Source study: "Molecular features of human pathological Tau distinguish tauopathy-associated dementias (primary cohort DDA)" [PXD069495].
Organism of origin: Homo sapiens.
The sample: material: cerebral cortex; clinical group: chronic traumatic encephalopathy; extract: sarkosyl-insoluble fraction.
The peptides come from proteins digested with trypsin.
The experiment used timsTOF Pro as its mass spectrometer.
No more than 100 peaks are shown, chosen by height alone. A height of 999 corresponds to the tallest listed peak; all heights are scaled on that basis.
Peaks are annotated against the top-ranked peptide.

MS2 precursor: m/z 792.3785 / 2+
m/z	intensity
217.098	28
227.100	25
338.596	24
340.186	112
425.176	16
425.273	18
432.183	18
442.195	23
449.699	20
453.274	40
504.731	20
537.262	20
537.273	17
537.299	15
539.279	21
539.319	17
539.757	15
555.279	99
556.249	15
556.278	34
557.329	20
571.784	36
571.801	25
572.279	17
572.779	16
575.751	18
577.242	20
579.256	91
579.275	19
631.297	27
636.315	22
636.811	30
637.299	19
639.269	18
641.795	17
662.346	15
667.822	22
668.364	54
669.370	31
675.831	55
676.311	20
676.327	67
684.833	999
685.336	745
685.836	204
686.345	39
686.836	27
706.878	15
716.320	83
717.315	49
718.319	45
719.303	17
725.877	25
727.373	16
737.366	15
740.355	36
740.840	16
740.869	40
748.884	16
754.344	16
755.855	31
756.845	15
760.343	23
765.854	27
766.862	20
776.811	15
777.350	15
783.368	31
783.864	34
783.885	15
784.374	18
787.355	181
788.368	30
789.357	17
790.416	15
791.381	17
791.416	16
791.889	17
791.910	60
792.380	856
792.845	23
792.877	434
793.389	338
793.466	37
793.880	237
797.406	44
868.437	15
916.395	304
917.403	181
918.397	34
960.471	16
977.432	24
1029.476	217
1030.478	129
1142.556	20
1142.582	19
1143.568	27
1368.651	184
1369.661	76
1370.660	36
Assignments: 579.256 -> y4; 716.320 -> y5 +H; 787.355 -> y6 +A; 916.395 -> y7 +E; 1029.476 -> y8 +I; 1142.556 -> y9 +L; 571.784 -> y9^2; 636.315 -> y10^2 +E; 1368.651 -> y11 +P; 684.833 -> y11^2; 442.195 -> b4; 555.279 -> b5 +L; 668.364 -> b6 +I; 797.406 -> b7 +E; 868.437 -> b8 +A; 449.699 -> y7-H2O^2; 675.831 -> y11-H2O^2; 676.327 -> y11-NH3^2; 740.355 -> y12-NH3^2; 537.262 -> b5-H2O; 783.368 -> precursor-H2O^2; 783.864 -> precursor-NH3^2; 792.380 -> precursor^2; 340.186 -> internal-PEL; 453.274 -> internal-PELI; 556.278 -> b5 M+1; 636.811 -> y10^2 M+1; 669.370 -> b6 M+1; 685.336 -> y11^2 M+1; 685.836 -> y11^2 M+2; 792.877 -> precursor^2 M+1; 917.403 -> y7 M+1; 1030.478 -> y8 M+1; 1143.568 -> y9 M+1; 1369.661 -> y11 M+1; 1370.660 -> y11 M+2
Shortlist: {"SQPELIEAHTC(pam)ER": "99%"}
Mods: propionamide on C11; Precursor error: +0.9 ppm; Protein's organism: Homo sapiens; Precursor neutral mass: 1582.742 Da